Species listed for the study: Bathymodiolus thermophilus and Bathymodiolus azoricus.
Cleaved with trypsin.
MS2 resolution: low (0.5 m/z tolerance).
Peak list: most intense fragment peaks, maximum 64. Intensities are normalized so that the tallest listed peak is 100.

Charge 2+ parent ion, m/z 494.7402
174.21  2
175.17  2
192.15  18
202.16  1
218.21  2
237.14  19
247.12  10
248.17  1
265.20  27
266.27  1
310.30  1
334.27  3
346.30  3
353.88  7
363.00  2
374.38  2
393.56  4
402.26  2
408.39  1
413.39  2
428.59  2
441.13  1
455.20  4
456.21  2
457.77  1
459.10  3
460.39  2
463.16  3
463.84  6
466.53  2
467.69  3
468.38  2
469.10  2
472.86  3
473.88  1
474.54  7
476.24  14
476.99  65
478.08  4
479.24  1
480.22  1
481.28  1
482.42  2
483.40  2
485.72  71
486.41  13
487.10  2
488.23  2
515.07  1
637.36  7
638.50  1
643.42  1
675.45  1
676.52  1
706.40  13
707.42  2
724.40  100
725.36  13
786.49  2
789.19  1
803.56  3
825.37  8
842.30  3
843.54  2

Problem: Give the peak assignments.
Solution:
m/z 346.30: y3 +QAK
m/z 637.36: y5 +YQ
m/z 724.40: y6 +S
m/z 265.20: b2 +YT
m/z 842.30: b7
m/z 706.40: y6-H2O
m/z 247.12: b2-H2O
m/z 334.27: b3-H2O
m/z 237.14: a2
m/z 485.72: precursor-H2O 2+
m/z 638.50: y5 13C
m/z 707.42: y6-H2O 13C
m/z 725.36: y6 13C

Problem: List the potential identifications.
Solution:
#1 YTSYQQAK	0.99

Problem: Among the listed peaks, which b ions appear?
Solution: b2 and b7.